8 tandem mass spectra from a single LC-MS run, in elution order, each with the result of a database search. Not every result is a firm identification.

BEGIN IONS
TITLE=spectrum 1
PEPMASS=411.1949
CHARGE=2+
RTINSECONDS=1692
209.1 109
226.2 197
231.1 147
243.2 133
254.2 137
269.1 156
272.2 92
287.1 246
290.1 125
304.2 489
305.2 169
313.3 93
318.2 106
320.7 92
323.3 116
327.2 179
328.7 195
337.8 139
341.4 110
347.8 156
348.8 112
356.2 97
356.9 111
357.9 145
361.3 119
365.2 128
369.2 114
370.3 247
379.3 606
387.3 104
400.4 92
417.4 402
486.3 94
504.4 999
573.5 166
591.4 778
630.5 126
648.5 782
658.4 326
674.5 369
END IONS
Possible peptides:
1) (ac)-MGSSIER | 90%
2) (ac)-MGSSLER | 10%
The sequence fits with Ile and with Leu.
PTMs: acetylation on the N-terminus
Observed mass: 820.375 Da
Identified fragments (first sequence): y(4) at 504.4 | y(6) at 648.5 | y(5) at 591.4 | y(2) at 304.2 | y(3) at 417.4 | y(5)-H2O at 573.5 | b(2) at 231.1 | y(6)-H2O at 630.5 | a(3) at 290.1 | b(3) at 318.2 | b(4)-H2O at 387.3

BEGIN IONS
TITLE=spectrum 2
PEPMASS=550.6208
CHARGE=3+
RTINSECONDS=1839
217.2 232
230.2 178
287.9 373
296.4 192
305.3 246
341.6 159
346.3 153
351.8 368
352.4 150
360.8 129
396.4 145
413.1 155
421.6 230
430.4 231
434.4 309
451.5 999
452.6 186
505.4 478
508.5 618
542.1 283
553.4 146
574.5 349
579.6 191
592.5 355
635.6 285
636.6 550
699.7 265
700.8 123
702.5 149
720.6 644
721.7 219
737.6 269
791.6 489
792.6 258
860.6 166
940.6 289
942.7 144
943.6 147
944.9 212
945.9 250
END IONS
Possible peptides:
1) (tmtpro)-EASQAC(cam)M(ox)TK(tmtpro) | 99%
PTMs: a TMTpro tag on the N-terminus, carbamidomethylation on C6, oxidation on M7 and a TMTpro tag on K9
Observed mass: 1648.841 Da
Identified fragments: y(1) at 451.5 | b(4) at 720.6 | b(5) at 791.6 | b(2) at 505.4 | b(4)-H2O^2+ at 351.8 | b(3) at 592.5 | b(3)-H2O at 574.5 | b(1) at 434.4 | y(3) at 699.7 | b(5) isotope at 792.6 | y(4)^2+ at 430.4 | b(4) isotope at 721.7 | y(1) isotope at 452.6 | b(4)-H2O at 702.5 | b(5)^2+ at 396.4 | b(4)^2+ at 360.8 | y(3) isotope at 700.8

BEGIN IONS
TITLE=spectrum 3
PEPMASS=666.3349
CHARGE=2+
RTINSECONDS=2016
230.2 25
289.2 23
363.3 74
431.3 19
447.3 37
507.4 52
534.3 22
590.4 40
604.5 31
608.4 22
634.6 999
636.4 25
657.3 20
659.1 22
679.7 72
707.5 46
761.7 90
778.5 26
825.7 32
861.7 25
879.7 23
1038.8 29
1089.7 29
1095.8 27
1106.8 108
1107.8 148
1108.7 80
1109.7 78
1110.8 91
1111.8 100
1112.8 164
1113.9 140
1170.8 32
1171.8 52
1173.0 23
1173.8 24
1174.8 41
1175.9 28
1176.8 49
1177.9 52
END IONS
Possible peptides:
1) (tmtpro)-SDTVATM(ox)MR | 75%
2) (tmtpro)-SDTVATMM(ox)R | 15%
The fragments leave the site open.
Observed mass: 1330.655 Da
Identified fragments (first sequence): b(2) at 507.4 | b(4) at 707.5 | b(3)-H2O at 590.4 | b(5) at 778.5 | b(6)-H2O at 861.7 | b(6) at 879.7 | y(2)-NH3 at 289.2

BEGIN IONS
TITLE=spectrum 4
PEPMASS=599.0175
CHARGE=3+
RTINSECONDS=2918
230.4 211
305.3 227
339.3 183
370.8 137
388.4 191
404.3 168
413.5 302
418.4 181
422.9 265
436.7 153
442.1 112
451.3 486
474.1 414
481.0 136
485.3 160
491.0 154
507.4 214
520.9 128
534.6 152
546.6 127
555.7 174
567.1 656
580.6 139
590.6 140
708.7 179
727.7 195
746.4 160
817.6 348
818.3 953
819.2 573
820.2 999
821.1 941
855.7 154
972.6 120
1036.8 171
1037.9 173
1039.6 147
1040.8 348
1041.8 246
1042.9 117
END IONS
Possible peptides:
1) (tmtpro)-TRYFPVFEK(tmtpro) | 90%
PTMs: a TMTpro tag on the N-terminus and a TMTpro tag on K9
Observed mass: 1794.031 Da
Identified fragments: y(1) at 451.3 | y(4)^2+ at 413.5 | b(5)^2+ at 485.3 | b(4)^2+ at 436.7 | y(2) at 580.6

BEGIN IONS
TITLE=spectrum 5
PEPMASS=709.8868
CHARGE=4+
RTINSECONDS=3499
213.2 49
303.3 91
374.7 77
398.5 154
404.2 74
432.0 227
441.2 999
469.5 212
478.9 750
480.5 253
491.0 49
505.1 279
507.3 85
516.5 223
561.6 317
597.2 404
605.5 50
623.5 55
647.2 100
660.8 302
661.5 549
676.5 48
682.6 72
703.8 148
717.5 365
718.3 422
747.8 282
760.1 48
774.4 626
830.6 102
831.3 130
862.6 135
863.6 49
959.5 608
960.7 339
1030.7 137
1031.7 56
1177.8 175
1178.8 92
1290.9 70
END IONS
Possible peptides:
1) (tmtpro)-RLEPAHLAQLLLFAPDADEEQR | 99%
PTMs: a TMTpro tag on the N-terminus
Observed mass: 2835.518 Da
Identified fragments: b(11)^2+ at 774.4 | y(8) at 959.5 | b(8)^2+ at 597.2 | b(10)^2+ at 717.5 | y(4) at 561.6 | y(6) at 747.8 | b(6)^2+ at 505.1 | y(8)^2+ at 480.5 | y(7)^2+ at 432.0 | y(10) at 1177.8 | b(3) at 703.8 | y(9) at 1030.7 | y(7) at 862.6 | b(12)^2+ at 830.6 | y(10) isotope at 1178.8 | y(2) at 303.3 | y(11) at 1290.9 | y(9) isotope at 1031.7 | y(7) isotope at 863.6 | y(5) at 676.5

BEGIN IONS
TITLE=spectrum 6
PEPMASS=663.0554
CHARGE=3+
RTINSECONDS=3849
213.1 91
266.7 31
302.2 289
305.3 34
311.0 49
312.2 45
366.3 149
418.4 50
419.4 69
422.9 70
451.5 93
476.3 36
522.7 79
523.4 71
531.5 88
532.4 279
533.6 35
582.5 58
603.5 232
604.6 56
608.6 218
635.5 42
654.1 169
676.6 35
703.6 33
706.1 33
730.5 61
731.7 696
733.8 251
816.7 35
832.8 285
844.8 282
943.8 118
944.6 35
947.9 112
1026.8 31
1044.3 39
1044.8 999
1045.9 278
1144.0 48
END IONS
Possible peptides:
1) (tmtpro)-NLAQLVPDVGSITSLR | 99%
PTMs: a TMTpro tag on the N-terminus
Observed mass: 1986.144 Da
Identified fragments: y(10) at 1044.8 | b(4) at 731.7 | y(8) at 832.8 | b(5) at 844.8 | b(2) at 532.4 | y(10) isotope at 1045.9 | y(7) at 733.8 | b(3) at 603.5 | b(6) at 943.8 | y(9) at 947.9 | b(1) at 419.4 | b(3) isotope at 604.6 | y(11) at 1144.0 | y(4) at 476.3 | b(2) isotope at 533.6 | a(5) at 816.7 | y(6) at 676.6 | y(10)-H2O at 1026.8

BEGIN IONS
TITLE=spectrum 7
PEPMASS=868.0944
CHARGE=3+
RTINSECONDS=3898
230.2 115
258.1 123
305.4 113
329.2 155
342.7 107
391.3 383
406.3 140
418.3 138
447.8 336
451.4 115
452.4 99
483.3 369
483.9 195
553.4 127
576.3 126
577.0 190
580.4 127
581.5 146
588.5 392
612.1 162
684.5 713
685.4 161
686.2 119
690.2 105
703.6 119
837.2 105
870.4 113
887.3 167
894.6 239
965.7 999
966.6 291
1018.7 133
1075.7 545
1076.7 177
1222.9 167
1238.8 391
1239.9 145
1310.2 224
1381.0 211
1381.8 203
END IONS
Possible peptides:
1) (tmtpro)-TFMPIAWAAAYGNNSDGIENR | 99%
PTMs: a TMTpro tag on the N-terminus
Observed mass: 2601.261 Da
Identified fragments: b(6) at 965.7 | b(3) at 684.5 | y(10) at 1075.7 | y(5) at 588.5 | y(11) at 1238.8 | b(4)^2+ at 391.3 | b(5)^2+ at 447.8 | b(6) isotope at 966.6 | b(5) at 894.6 | y(13) at 1381.0 | y(13) isotope at 1381.8 | y(10) isotope at 1076.7 | b(8) at 1222.9 | b(3) isotope at 685.4 | y(11) isotope at 1239.9 | b(1) at 406.3 | y(3) at 418.3 | y(9) at 1018.7 | b(2) at 553.4 | y(6) at 703.6

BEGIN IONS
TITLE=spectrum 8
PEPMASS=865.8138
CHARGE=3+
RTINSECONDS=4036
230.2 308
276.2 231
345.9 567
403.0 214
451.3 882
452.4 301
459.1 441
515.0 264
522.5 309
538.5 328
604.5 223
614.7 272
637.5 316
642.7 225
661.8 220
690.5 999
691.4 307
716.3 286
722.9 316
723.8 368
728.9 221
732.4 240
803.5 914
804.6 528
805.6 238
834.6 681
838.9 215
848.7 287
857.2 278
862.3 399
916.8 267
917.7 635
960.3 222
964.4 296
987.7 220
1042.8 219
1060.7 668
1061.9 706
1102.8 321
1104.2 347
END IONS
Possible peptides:
1) (tmtpro)-SVQALIADFQGTPTFTYK(tmtpro) | 99%
PTMs: a TMTpro tag on the N-terminus and a TMTpro tag on K18
Observed mass: 2594.420 Da
Identified fragments: b(4) at 690.5 | b(5) at 803.5 | y(1) at 451.3 | y(6) at 1060.7 | b(5) isotope at 804.6 | y(4) at 862.3 | y(17)^2+ or b(8) at 1102.8 | b(4) isotope at 691.4 | y(1) isotope at 452.4 | y(2) at 614.7 | b(6) at 916.8 | b(7) at 987.7

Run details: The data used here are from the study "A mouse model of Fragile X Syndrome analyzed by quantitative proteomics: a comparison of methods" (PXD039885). The sample material stems from Mus musculus. Proteolysis was carried out with trypsin. MS instrument: Orbitrap Eclipse | fragmentation: HCD. Low-resolution MS/MS; allow 0.5 m/z on fragment masses.